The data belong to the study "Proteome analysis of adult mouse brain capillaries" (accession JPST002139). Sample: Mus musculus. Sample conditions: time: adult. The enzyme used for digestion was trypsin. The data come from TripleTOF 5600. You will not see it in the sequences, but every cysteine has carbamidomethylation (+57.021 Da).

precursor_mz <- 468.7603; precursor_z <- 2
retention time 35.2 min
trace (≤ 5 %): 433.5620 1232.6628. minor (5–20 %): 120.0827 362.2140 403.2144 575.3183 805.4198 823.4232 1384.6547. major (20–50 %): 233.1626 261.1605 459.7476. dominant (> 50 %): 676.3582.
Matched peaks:
575.3183 → y5
676.3582 → y6
823.4232 → y7
261.1605 → b2
362.2140 → b3
805.4198 → y7-H2O
403.2144 → y7-H2O++
233.1626 → a2
459.7476 → p-H2O++
120.0827 → imm F
Assignment: IFTIESAR, probability 90%
Calculated monoisotopic mass: 935.5076 Da | Precursor mass error: -1.7 ppm | Explained intensity: 91% | Bonds covered: 3 of 7 | Protein's organism: Mus musculus | Measured neutral mass: 935.506 Da